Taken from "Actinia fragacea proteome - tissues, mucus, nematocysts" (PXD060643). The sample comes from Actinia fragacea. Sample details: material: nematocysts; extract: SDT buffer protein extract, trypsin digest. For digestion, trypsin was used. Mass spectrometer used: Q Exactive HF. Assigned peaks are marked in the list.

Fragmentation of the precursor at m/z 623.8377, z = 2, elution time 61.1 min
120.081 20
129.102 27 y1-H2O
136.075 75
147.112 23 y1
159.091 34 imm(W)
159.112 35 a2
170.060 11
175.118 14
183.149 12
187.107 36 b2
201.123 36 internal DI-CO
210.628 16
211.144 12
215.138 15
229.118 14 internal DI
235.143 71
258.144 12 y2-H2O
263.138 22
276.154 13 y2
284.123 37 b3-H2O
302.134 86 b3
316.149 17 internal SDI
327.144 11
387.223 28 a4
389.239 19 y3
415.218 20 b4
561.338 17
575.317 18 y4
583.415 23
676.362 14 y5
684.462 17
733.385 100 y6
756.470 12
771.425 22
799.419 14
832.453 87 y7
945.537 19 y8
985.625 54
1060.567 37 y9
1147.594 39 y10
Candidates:
  VSDIVGTWLEK: confident, 99%
Theoretical neutral mass: 1245.6605 Da; Precursor mass error: +0.3 ppm; Explained intensity: 63%; Protein match: Thymus-specific serine protease-like isoform X2 (LOC116291661, A0A6P8HE69); Order taken from the database: none